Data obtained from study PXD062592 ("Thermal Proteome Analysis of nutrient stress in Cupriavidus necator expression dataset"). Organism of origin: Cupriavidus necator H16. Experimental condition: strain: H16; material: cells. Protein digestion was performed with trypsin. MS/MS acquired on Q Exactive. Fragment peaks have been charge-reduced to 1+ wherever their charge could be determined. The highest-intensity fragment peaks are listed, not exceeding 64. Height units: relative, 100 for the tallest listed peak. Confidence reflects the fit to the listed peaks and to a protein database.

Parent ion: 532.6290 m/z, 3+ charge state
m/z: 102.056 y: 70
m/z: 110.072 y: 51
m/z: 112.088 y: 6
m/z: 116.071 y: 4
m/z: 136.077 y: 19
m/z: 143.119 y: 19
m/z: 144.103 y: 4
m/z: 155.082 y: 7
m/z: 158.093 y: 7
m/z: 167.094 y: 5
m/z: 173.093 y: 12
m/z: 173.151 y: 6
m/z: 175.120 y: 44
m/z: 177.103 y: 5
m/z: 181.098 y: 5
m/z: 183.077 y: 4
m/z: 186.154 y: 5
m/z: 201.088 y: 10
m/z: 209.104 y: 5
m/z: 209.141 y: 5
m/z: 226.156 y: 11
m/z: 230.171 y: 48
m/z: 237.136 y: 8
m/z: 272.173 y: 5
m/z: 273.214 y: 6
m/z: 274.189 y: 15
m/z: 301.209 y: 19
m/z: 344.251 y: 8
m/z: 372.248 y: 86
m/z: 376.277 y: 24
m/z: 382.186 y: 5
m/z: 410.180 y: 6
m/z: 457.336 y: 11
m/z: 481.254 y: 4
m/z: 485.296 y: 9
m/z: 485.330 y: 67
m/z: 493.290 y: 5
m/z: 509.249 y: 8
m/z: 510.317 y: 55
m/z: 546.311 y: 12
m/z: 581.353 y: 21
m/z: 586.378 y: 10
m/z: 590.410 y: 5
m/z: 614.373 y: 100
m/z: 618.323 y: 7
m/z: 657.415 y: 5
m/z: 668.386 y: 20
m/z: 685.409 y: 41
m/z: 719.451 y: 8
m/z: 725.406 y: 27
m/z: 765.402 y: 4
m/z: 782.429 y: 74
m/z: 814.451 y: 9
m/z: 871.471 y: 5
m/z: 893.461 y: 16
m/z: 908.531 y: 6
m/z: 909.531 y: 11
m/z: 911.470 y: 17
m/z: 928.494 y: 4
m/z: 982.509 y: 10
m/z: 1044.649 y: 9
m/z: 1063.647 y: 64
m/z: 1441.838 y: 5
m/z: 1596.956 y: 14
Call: (+229.16)-AAIEAEGGSAHVVR, probability 0.99
Modified residues: a TMT 6/10/11-plex tag on the N-terminus
Calculated mass: 1594.8630 Da
Intensity explained: 76%
Cleavages seen: 12 of 13
Source protein: SDR family oxidoreductase (H16_A1325, Q0KC06)
Residues: 51-64
Observed mass: 1594.865 Da
Stretches of unproven order: H11-V12
Interpreted peaks: b(4) (614.373), b(2) (372.248), y(8) (782.429), immonium E (102.056), b(3) (485.330), y(4) (510.317), immonium H (110.072), whole tag (230.171), y(1) (175.120), b(5) (685.409), y(7) (725.406), y(5) (581.353), y(6) (668.386), b(1) (301.209), y(9) (911.470), y(9)-H2O (893.461), y(2) (274.189), EA-CO internal (173.093), a(3) (457.336), EA internal (201.088), a(4) (586.378), y(10) (982.509), b(6) (814.451), a(2) (344.251), HV internal (237.136), y(1)-NH3 (158.093), a(1) (273.214), immonium R-NH3 (112.088), HV-CO internal (209.141), AH internal (209.104), a(5) (657.415), y(4)-NH3 (493.290), b(7) (871.471), EA-H2O internal (183.077), y(8)-NH3 (765.402), b(8) (928.494)